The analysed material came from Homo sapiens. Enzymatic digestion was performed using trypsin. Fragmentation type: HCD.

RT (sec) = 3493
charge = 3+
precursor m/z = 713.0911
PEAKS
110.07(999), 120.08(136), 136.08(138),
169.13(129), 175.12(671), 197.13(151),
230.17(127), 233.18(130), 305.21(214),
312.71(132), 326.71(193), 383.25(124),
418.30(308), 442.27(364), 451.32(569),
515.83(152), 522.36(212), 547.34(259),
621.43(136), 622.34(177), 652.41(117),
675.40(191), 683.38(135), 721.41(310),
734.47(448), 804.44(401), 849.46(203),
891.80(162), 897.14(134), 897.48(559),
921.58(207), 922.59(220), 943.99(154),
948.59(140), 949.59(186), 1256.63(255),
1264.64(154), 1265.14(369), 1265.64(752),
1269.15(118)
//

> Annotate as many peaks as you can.
451.32 → y1
522.36 → y2
621.43 → y3
948.59 → y6
442.27 → b1
652.41 → b3
326.71 → b3++
383.25 → b4++
921.58 → b6
110.07 → immonium H
305.21 → intact tag
922.59 → b6 iso1

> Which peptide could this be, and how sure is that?
(+304.21)-HPLLVGHMPVMVAK(+304.21) (0.99)

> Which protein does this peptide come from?
Rho guanine nucleotide exchange factor 10 (ARHGEF10, O15013), residues 877 to 890.

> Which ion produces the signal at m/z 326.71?
The peak at m/z 326.71 is the ion b3++, which here means the first 3 residues (HPL), charge 2+.

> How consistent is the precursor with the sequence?
Calculated m/z 713.0926 implies an error of -2.2 ppm.